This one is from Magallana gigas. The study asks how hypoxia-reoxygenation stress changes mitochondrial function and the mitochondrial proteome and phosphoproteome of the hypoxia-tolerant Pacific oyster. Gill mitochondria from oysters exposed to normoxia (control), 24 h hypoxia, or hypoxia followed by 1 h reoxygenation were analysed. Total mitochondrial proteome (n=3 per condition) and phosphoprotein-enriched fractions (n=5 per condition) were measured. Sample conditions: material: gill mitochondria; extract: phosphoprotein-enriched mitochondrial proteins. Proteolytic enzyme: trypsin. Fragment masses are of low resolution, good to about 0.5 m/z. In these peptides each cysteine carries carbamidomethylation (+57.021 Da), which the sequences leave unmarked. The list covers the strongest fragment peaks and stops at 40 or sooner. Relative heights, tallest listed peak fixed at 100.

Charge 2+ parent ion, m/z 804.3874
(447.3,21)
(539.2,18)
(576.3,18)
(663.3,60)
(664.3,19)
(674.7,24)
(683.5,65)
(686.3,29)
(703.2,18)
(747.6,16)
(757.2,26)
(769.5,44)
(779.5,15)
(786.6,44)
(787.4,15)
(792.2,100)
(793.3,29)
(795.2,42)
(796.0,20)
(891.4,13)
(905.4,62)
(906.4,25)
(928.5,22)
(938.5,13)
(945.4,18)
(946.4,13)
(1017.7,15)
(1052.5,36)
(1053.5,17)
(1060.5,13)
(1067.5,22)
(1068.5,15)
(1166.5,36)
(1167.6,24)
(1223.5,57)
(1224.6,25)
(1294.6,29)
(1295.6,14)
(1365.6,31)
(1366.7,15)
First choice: LEAAGNFLESEWNK
Est. probability: 0.65
Lower-ranked matches: IEAAGNFLESEWNK, probability 0.30
I/L variants: identical fragment masses.
Precursor neutral mass: 1606.760 Da
Matched peaks (first sequence):
* 447.3 = y3
* 576.3 = y4
* 663.3 = y5
* 792.2 = y6
* 905.4 = y7
* 1052.5 = y8
* 1166.5 = y9
* 1223.5 = y10
* 1294.6 = y11
* 1365.6 = y12
* 683.5 = y12++
* 703.2 = b7
* 945.4 = b9
* 539.2 = b6-NH3
* 686.3 = b7-NH3
* 928.5 = b9-NH3
* 795.2 = precursor-H2O++
* 664.3 = y5 iso1
* 793.3 = y6 iso1
* 906.4 = y7 iso1
* 946.4 = b9 iso1
* 1053.5 = y8 iso1
* 1167.6 = y9 iso1
* 1224.6 = y10 iso1
* 1295.6 = y11 iso1
* 1366.7 = y12 iso1